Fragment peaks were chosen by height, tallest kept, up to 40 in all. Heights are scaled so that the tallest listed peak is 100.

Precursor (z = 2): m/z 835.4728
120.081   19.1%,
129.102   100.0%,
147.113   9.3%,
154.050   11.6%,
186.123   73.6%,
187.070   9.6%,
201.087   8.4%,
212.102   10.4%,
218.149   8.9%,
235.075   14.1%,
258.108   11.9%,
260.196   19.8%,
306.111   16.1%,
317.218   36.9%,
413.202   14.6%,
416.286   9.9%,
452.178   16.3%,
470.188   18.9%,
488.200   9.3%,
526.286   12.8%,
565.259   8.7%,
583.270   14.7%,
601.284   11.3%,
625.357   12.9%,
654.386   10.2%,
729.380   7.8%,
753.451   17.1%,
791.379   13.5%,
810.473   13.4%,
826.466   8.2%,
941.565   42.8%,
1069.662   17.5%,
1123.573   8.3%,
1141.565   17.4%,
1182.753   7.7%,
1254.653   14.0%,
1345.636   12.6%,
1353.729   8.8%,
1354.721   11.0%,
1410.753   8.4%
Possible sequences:
* EGAETLKPSLDLVGKI: 0.99
Molecular formula: C74H128N18O25 | Calculated mass: 1668.9298 Da | Matched intensity: 58% | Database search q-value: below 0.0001 | Species: Streptococcus mutans | Measured neutral mass: 1668.931 Da | Order not shown by the fragments: E1-G2, E4-T5, P8-D11, K15-I16
Annotated peaks: 186.12 = int GK, 941.57 = y9, 317.22 = y3, 260.20 = y2, 470.19 = b5-H2O, 1069.66 = y10, 1141.57 = b11, 583.27 = b6-H2O, 413.20 = int PSLD, 1254.65 = b12, 625.36 = int PSLDLV, 526.29 = int PSLDL, 258.11 = b3, 601.28 = b6, 416.29 = y4, 187.07 = b2, 488.20 = b5, 1353.73 = b13, 201.09 = int AE, 1410.75 = b14, 1123.57 = b11-H2O, 826.47 = prec-H2O++, 729.38 = b7, 1182.75 = y11

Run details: Organism(s): Streptococcus mutans serotype C. Streptococcus mutans wild type and deletion mutants of sortase A and the 4'-phosphopantetheinyl transferase Sfp were compared. These runs are the proteomes of cytoplasmic membrane preparations from each strain. The design tests how the gene deletions change the membrane proteome. Sample details: material: cytoplasmic membrane; medium: Terleckyj defined medium; genotype: srtA deletion. Digestion protease: trypsin. Spectra were acquired on Q Exactive HF.